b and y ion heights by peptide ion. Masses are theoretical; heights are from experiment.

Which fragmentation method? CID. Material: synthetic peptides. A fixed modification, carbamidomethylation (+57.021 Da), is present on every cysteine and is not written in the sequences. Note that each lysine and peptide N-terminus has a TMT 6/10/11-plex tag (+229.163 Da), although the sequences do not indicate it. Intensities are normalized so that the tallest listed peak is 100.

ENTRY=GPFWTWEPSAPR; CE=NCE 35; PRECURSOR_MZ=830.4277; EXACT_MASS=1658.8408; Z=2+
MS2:
#1 272.172(4) y2
#2 287.192(6) b1
#3 343.209(3) y3
#4 430.241(2) y4
#5 527.294(100) y5
#6 531.313(9) b3
#7 638.809(1) y10(2+)
#8 656.336(7) y6
#9 687.336(1) y11(2+)
#10 717.392(17) b4
#11 818.440(10) b5
#12 842.416(11) y7
#13 943.463(22) y8
#14 1004.519(14) b6
#15 1129.542(12) y9
#16 1133.562(94) b7
#17 1276.611(2) y10
#18 1317.646(5) b9
#19 1373.664(16) y11
#20 1388.684(10) b10
#21 1485.736(3) b11
//

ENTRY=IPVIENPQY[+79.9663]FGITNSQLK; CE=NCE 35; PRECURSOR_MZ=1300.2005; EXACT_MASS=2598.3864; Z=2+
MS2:
#1 376.276(18) y1
#2 440.307(5) b2
#3 489.360(32) y2
#4 539.375(28) b3
#5 617.418(11) y3
#6 618.861(28) y9(2+)
#7 652.460(28) b4
#8 704.450(19) y4
#9 740.376(1) y10(2+)
#10 781.502(59) b5
#11 804.405(1) y11(2+)
#12 818.493(22) y5
#13 852.932(13) y12(2+)
#14 895.545(90) b6
#15 909.953(5) y13(2+)
#16 919.541(57) y6
#17 974.474(3) y14(2+)
#18 992.598(4) b7
#19 1031.016(6) y15(2+)
#20 1032.625(13) y7
#21 1080.551(9) y16(2+)
#22 1089.646(68) y8
#23 1120.656(31) b8
#24 1129.077(66) y17(2+)
#25 1236.715(78) y9
#26 1363.686(20) b9
#27 1479.745(21) y10
#28 1510.754(19) b10
#29 1567.776(7) b11
#30 1607.803(16) y11
#31 1680.860(19) b12
#32 1704.856(100) y12
#33 1818.899(34) y13
#34 1895.951(6) b14
#35 1947.942(3) y14
#36 1982.983(2) b15
//

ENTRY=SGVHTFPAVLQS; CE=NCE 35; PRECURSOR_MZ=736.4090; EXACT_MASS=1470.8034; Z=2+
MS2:
#1 347.193(2) y3
#2 429.737(4) b6(2+)
#3 446.261(2) y4
#4 473.292(3) b3
#5 478.264(1) b7(2+)
#6 500.267(2) y9(2+)
#7 513.782(16) b8(2+)
#8 549.801(11) y10(2+)
#9 563.316(61) b9(2+)
#10 578.311(1) y11(2+)
#11 610.351(10) b4
#12 614.351(30) y6
#13 619.858(49) b10(2+)
#14 683.888(100) b11(2+)
#15 711.399(6) b5
#16 761.419(3) y7
#17 858.467(48) b6
#18 862.467(2) y8
#19 955.520(2) b7
#20 999.526(2) y9
#21 1026.557(4) b8
#22 1125.625(16) b9
#23 1238.709(8) b10
//

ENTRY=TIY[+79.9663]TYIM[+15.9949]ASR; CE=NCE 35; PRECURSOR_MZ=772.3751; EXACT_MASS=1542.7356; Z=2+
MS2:
#1 262.151(16) y2
#2 331.218(31) b1
#3 333.188(36) y3
#4 378.689(1) y6(2+)
#5 429.213(2) y7(2+)
#6 444.302(23) b2
#7 480.223(53) y4
#8 593.308(25) y5
#9 607.270(5) y9(2+)
#10 687.332(20) b3
#11 756.371(35) y6
#12 788.379(9) b4
#13 857.419(23) y7
#14 951.443(43) b5
#15 1064.527(100) b6
#16 1100.448(37) y8
#17 1211.562(27) b7
#18 1213.532(39) y9
#19 1282.599(17) b8
#20 1369.631(17) b9
//

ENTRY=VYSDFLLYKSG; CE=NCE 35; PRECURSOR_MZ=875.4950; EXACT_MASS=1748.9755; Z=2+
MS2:
#1 398.742(3) y5(2+)
#2 520.329(16) y3
#3 579.334(10) b3
#4 683.393(33) y4
#5 694.361(100) b4
#6 794.463(67) b9(2+)
#7 796.477(30) y5
#8 837.979(26) b10(2+)
#9 841.429(22) b5
#10 909.561(16) y6
#11 954.513(32) b6
#12 1056.629(91) y7
#13 1067.597(34) b7
#14 1171.656(20) y8
#15 1230.661(17) b8
//

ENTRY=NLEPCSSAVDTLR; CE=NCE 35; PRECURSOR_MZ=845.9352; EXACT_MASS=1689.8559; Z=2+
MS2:
#1 344.213(19) b1
#2 389.251(35) y3
#3 457.297(22) b2
#4 504.278(4) y4
#5 586.340(100) b3
#6 603.346(3) y5
#7 674.383(2) y6
#8 683.393(2) b4
#9 761.415(3) y7
#10 930.455(3) b6
#11 1008.478(2) y9
#12 1017.487(3) b7
#13 1088.524(9) b8
#14 1105.531(96) y10
#15 1187.593(8) b9
#16 1234.573(15) y11
#17 1302.620(38) b10
#18 1347.657(9) y12
#19 1403.667(2) b11
#20 1516.751(5) b12
//

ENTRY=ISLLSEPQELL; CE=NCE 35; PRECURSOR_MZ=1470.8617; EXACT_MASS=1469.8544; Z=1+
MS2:
#1 430.286(4) b2
#2 543.370(14) b3
#3 599.340(5) y5
#4 656.454(27) b4
#5 743.486(20) b5
#6 872.529(100) b6
#7 969.582(3) b7
#8 1097.640(9) b8
#9 1128.615(2) y10
#10 1226.683(39) b9
#11 1339.767(56) b10
//

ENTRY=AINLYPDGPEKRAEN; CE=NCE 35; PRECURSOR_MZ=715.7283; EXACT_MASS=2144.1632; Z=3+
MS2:
#1 301.207(3) b1
#2 414.291(3) b2
#3 423.753(12) y5(2+)
#4 528.334(7) b3
#5 565.312(100) y8(2+)
#6 622.825(1) y9(2+)
#7 641.418(14) b4
#8 671.352(23) y10(2+)
#9 752.883(2) y11(2+)
#10 804.482(17) b5
#11 809.425(1) y12(2+)
#12 828.972(1) b11(2+)
#13 866.447(3) y13(2+)
#14 901.534(2) b6
#15 922.989(5) y14(2+)
#16 975.542(2) y6
#17 1016.561(77) b7
#18 1129.616(3) y8
#19 1299.678(2) b10
#20 1341.696(2) y10
//

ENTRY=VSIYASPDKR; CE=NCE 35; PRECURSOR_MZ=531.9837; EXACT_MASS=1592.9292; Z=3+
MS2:
#1 175.119(3) y1
#2 266.692(100) y2(2+)
#3 324.206(1) y3(2+)
#4 329.239(4) b1
#5 372.732(3) y4(2+)
#6 416.271(5) b2
#7 451.766(1) y6(2+)
#8 589.840(3) y8(2+)
#9 633.356(14) y9(2+)
#10 692.418(6) b4
#11 710.416(6) b9(2+)
#12 744.457(1) y4
#13 763.455(5) b5
#14 850.487(6) b6
#15 1062.567(23) b8
//

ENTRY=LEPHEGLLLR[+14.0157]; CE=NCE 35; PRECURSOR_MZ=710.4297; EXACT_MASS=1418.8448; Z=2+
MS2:
#1 343.254(16) b1
#2 418.229(4) b5(2+)
#3 426.259(2) y7(2+)
#4 446.740(20) b6(2+)
#5 472.297(58) b2
#6 474.785(1) y8(2+)
#7 503.282(27) b7(2+)
#8 528.387(1) y4
#9 559.824(22) b8(2+)
#10 569.350(2) b3
#11 585.408(23) y5
#12 616.366(9) b9(2+)
#13 714.451(1) y6
#14 835.451(16) b5
#15 851.510(2) y7
#16 892.473(2) b6
#17 948.562(100) y8
#18 1005.557(6) b7
#19 1077.605(25) y9
#20 1118.641(8) b8
#21 1231.725(11) b9
//